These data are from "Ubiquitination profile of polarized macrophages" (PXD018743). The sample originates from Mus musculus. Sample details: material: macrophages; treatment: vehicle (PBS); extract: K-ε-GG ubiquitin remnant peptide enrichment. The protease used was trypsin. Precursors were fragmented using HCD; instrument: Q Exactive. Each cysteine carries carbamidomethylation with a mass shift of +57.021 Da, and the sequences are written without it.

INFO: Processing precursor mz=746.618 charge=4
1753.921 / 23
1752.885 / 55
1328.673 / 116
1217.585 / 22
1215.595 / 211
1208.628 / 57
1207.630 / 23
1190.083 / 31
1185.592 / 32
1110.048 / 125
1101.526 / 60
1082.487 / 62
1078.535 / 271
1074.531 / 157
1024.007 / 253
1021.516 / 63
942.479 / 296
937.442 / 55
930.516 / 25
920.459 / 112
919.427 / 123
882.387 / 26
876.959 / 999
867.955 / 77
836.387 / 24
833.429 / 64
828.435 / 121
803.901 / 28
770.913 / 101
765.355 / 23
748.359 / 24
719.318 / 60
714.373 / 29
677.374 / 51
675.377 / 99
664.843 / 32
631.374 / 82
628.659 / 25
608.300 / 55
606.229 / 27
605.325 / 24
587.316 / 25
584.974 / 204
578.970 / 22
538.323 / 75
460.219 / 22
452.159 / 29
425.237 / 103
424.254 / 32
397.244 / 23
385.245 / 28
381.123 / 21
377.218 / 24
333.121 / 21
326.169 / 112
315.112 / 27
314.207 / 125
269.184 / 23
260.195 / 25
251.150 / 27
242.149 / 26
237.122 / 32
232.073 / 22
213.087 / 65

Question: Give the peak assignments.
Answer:
213.087 → int PD
232.073 → int CA
242.149 → int LAG
251.150 → int LH
260.195 → y2
314.207 → b3
315.112 → int CAT-H2O
326.169 → int PDL
333.121 → int CAT
381.123 → int GYC
385.245 → b4
424.254 → b5-H2O
425.237 → int PDLV
452.159 → int AGYC
538.323 → int PDLVL
584.974 → y15^3+
587.316 → b6-H2O
605.325 → b6
608.300 → y10^2+
628.659 → y16^3+
631.374 → y4
664.843 → y11^2+
675.377 → int PDLVLH
714.373 → y12^2+
765.355 → b7
770.913 → y13^2+
828.435 → y14^2+
833.429 → y6
836.387 → b8
867.955 → y15-H2O^2+
876.959 → y15^2+
919.427 → b9-H2O
920.459 → y7
937.442 → b9
942.479 → y16^2+
1021.516 → y8
1024.007 → y17^2+
1074.531 → y18^2+
1078.535 → y9
1082.487 → b10-H2O
1101.526 → y19-NH3^2+
1110.048 → y19^2+
1190.083 → y20^2+
1215.595 → y10
1328.673 → y11
1752.885 → y15

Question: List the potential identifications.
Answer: SLLAGYCATYMPDLVLHGTSSDEK[GG]LK
Probability: 99%

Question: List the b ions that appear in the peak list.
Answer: b3, b4, b6, b7, b8 and b9.

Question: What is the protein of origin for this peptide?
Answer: Folliculin-interacting protein 2 (Fnip2, Q80TD3), residues 940 to 965.